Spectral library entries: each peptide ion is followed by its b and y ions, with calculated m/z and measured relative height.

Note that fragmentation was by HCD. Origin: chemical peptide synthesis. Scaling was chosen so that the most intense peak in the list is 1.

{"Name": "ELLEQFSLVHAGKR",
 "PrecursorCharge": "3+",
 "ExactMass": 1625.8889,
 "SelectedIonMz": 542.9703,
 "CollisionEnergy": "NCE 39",
 "Mz": [568.331, 243.134, 431.272, 667.400, 867.516, 284.669, 175.119, 434.262, 360.235, 1014.584, 507.796, 780.484, 334.204, 216.140, 390.746, 636.346, 571.825, 1142.643, 303.214, 356.218, 692.888, 1271.686],
 "y": [1.00, 0.72, 0.59, 0.49, 0.44, 0.43, 0.40, 0.30, 0.29, 0.28, 0.26, 0.21, 0.19, 0.15, 0.12, 0.09, 0.08, 0.06, 0.04, 0.04, 0.04, 0.02],
 "ion": ["y5", "b2", "y4", "y6", "y8", "y5(2+)", "y1", "y8(2+)", "y3", "y9", "y9(2+)", "y7", "y6(2+)", "y4(2+)", "y7(2+)", "y11(2+)", "y10(2+)", "y10", "y2", "b3", "y12(2+)", "y11"]}

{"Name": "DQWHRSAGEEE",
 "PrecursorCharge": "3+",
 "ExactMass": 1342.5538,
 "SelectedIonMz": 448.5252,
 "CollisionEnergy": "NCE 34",
 "Mz": [148.060, 469.715, 534.236, 244.093, 598.758, 441.204, 405.686, 362.170, 567.231, 1067.465, 430.172, 723.332, 938.423, 810.364, 881.401],
 "y": [1.00, 0.60, 0.60, 0.47, 0.17, 0.16, 0.15, 0.06, 0.04, 0.04, 0.03, 0.03, 0.03, 0.01, 0.01],
 "ion": ["y1", "b8(2+)", "b9(2+)", "b2", "b10(2+)", "b7(2+)", "b6(2+)", "b5(2+)", "b4", "b9", "b3", "b5", "b8", "b6", "b7"]}

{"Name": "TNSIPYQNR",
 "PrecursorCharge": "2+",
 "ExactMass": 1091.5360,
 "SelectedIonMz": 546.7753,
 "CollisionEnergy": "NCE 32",
 "Mz": [677.337, 216.098, 303.130, 877.453, 339.172, 790.421, 580.284, 175.119, 417.220],
 "y": [1.00, 0.19, 0.18, 0.17, 0.06, 0.06, 0.03, 0.02, 0.02],
 "ion": ["y5", "b2", "b3", "y7", "y5(2+)", "y6", "y4", "y1", "y3"]}

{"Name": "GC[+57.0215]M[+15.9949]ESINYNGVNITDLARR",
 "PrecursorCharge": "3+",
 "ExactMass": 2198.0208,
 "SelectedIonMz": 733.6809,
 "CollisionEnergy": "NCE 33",
 "Mz": [557.820, 853.453, 753.395, 917.974, 809.937, 515.341, 218.059, 991.492, 696.373, 175.119, 614.841, 365.095, 258.174, 479.775, 494.137, 731.416, 422.754, 958.543, 529.309, 581.169, 630.368],
 "y": [1.00, 0.75, 0.68, 0.51, 0.43, 0.35, 0.34, 0.25, 0.24, 0.23, 0.23, 0.13, 0.08, 0.08, 0.05, 0.05, 0.04, 0.03, 0.02, 0.02, 0.02],
 "ion": ["y10(2+)", "y15(2+)", "y13(2+)", "y16(2+)", "y14(2+)", "y4", "b2", "y17(2+)", "y12(2+)", "y1", "y11(2+)", "b3", "y4(2+)", "y8(2+)", "b4", "y6", "y7(2+)", "y8", "y9(2+)", "b5", "y5"]}

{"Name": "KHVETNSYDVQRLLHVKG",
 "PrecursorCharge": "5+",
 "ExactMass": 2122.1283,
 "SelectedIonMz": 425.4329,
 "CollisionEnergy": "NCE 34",
 "Mz": [204.134, 582.846, 525.333, 475.798, 303.203, 365.230, 440.262, 266.161, 350.557, 388.900, 664.378, 220.634, 355.185, 398.701, 443.254, 595.320, 707.894, 411.769, 247.640, 298.164, 472.265, 709.363, 199.111, 266.136, 553.346, 666.430, 796.395],
 "y": [1.00, 1.00, 0.40, 0.32, 0.30, 0.28, 0.28, 0.27, 0.25, 0.22, 0.17, 0.12, 0.10, 0.10, 0.10, 0.10, 0.10, 0.08, 0.07, 0.05, 0.05, 0.05, 0.03, 0.03, 0.03, 0.02, 0.02],
 "ion": ["y2", "y10(2+)", "y9(2+)", "y8(2+)", "y3", "b3", "y4", "b2", "y9(3+)", "y10(3+)", "y11(2+)", "y4(2+)", "b6(2+)", "b7(2+)", "y11(3+)", "b5", "y12(2+)", "y7(2+)", "b4(2+)", "b5(2+)", "y12(3+)", "b6", "b5(3+)", "b7(3+)", "y5", "y6", "b7"]}

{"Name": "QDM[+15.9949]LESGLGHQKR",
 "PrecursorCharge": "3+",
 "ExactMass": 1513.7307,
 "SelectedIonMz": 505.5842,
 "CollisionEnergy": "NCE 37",
 "Mz": [506.270, 625.353, 175.119, 431.272, 441.749, 313.180, 284.669, 882.490, 398.233, 562.812, 568.331, 303.214, 369.722, 795.458, 738.437, 1011.533, 244.093],
 "y": [1.00, 0.70, 0.52, 0.39, 0.39, 0.36, 0.27, 0.21, 0.18, 0.18, 0.18, 0.15, 0.15, 0.15, 0.09, 0.09, 0.06],
 "ion": ["y9(2+)", "y5", "y1", "y3", "y8(2+)", "y5(2+)", "y4(2+)", "y8", "y7(2+)", "y10(2+)", "y4", "y2", "y6(2+)", "y7", "y6", "y9", "b2"]}

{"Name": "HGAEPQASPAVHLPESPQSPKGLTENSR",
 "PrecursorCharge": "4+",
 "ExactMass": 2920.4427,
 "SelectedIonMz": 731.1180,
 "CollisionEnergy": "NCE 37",
 "Mz": [813.908, 1045.506, 395.167, 776.390, 1001.537, 657.344, 195.088, 700.860, 591.786, 778.348, 946.438, 1088.569, 606.284, 266.125, 691.316, 1626.808, 1313.681, 620.279, 870.450, 310.643, 376.194, 501.272, 804.892, 648.328, 904.485, 346.162, 389.678, 473.723, 544.788, 719.368, 175.119, 765.381, 452.746, 505.237, 938.979, 1400.713, 438.204, 1072.558, 1182.565, 1216.628, 262.151, 843.102, 1295.649, 608.818, 715.375, 806.412, 988.513, 1151.593, 1529.755, 246.614, 523.257, 659.345, 744.385, 887.440, 917.448, 1116.074, 1739.892, 198.087, 569.281, 1158.590, 1608.776],
 "y": [1.00, 0.64, 0.62, 0.62, 0.59, 0.50, 0.46, 0.46, 0.44, 0.37, 0.32, 0.27, 0.23, 0.22, 0.21, 0.21, 0.20, 0.19, 0.18, 0.17, 0.17, 0.17, 0.17, 0.16, 0.13, 0.12, 0.10, 0.10, 0.10, 0.10, 0.09, 0.09, 0.08, 0.08, 0.08, 0.07, 0.05, 0.05, 0.05, 0.05, 0.04, 0.04, 0.04, 0.03, 0.03, 0.03, 0.03, 0.03, 0.03, 0.02, 0.02, 0.02, 0.02, 0.02, 0.02, 0.02, 0.02, 0.01, 0.01, 0.01, 0.01],
 "ion": ["y15(2+)", "b11", "b4", "y7", "y9", "y12(2+)", "b2", "y13(2+)", "b12(2+)", "b8", "b10", "y10", "y5", "b3", "b7", "y15", "y12", "b6", "y16(2+)", "b6(2+)", "y3", "y9(2+)", "b16(2+)", "b13(2+)", "y8", "b7(2+)", "b8(2+)", "b10(2+)", "y10(2+)", "y6", "y1", "y14(2+)", "y8(2+)", "y4", "y17(2+)", "y13", "b9(2+)", "y20(2+)", "b12", "y11", "y2", "y24(3+)", "b13", "y11(2+)", "y20(3+)", "b24(3+)", "y18(2+)", "y22(2+)", "y14", "b5(2+)", "b11(2+)", "y18(3+)", "y21(3+)", "b26(3+)", "b18(2+)", "y21(2+)", "y16", "b4(2+)", "b17(3+)", "b23(2+)", "b16"]}

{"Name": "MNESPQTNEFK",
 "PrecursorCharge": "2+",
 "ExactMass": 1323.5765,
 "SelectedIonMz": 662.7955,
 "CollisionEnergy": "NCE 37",
 "Mz": [863.426, 246.091, 638.314, 294.181, 950.458, 375.133, 537.267, 147.113, 766.373, 432.217, 1079.500, 423.224, 1193.543, 462.165],
 "y": [1.00, 0.82, 0.51, 0.41, 0.39, 0.28, 0.27, 0.20, 0.15, 0.14, 0.13, 0.11, 0.05, 0.02],
 "ion": ["y7", "b2", "y5", "y2", "y8", "b3", "y4", "y1", "y6", "y7(2+)", "y9", "y3", "y10", "b4"]}